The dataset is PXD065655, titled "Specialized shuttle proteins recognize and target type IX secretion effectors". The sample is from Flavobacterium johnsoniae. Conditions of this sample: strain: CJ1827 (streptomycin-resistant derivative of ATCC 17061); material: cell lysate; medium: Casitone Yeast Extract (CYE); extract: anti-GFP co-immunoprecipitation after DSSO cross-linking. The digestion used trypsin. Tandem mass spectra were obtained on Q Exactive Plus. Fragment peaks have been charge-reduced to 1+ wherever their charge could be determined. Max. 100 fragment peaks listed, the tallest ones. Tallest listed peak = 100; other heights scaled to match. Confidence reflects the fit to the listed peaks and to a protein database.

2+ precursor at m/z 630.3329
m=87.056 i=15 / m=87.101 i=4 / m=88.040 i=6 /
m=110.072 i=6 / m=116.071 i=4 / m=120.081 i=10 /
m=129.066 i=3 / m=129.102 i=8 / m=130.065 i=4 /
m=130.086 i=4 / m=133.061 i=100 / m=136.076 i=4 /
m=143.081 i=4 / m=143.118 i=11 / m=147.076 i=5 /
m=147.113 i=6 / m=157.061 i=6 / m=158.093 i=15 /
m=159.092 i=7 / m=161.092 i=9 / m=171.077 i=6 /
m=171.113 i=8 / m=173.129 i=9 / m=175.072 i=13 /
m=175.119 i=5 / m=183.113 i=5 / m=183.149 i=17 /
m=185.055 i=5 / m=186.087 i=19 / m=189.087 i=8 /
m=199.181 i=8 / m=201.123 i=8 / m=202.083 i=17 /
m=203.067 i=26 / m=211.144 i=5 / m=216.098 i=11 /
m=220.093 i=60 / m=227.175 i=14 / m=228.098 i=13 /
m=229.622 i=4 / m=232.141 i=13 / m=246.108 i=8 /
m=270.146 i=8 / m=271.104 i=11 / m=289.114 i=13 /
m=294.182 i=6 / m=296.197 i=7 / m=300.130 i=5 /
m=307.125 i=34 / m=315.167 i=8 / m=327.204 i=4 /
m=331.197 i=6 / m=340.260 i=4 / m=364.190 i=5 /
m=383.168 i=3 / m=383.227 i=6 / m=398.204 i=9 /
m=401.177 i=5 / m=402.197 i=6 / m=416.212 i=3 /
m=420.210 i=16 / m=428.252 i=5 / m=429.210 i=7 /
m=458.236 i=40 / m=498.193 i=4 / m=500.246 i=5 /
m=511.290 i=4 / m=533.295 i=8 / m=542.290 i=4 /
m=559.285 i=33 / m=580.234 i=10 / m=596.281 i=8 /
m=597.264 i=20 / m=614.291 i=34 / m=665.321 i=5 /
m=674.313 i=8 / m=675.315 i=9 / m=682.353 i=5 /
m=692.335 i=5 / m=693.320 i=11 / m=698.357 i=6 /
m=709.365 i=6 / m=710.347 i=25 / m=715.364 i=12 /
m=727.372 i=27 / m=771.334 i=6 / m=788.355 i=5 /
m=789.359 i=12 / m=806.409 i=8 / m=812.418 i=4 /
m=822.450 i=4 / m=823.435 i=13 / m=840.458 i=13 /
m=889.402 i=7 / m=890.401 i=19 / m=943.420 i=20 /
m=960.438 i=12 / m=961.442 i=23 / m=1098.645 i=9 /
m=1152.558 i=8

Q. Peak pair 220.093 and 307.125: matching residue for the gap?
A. Between the peaks lies a gap of 87.032, matching serine (S), for which the residue mass is 87.032.

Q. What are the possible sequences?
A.
1. NANTNVIILSSN [firm]

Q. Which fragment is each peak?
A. 133.061 y1; 220.093 y2; 307.125 y3; 420.210 y4; 533.295 y5; 186.087 b2; 300.130 b3; 401.177 b4; 614.291 b6; 727.372 b7; 840.458 b8; 202.083 y2-H2O; 203.067 y2-NH3; 289.114 y3-H2O; 402.197 y4-H2O; 383.168 b4-H2O; 498.193 b5-NH3; 596.281 b6-H2O; 597.264 b6-NH3; 709.365 b7-H2O; 710.347 b7-NH3; 822.450 b8-H2O; 823.435 b8-NH3; 87.056 a1; 158.093 a2; 147.076 SS-CO internal; 157.061 SS-H2O internal; 173.129 LS-CO internal; 175.072 SS internal; 183.113 LS-H2O internal; 199.181 II-CO internal; 201.123 LS internal; 216.098 NT internal; 227.175 II internal; 315.167 TNV internal; 327.204 NVI internal; 340.260 IIL internal; 428.252 TNVI internal; 429.210 NTNV internal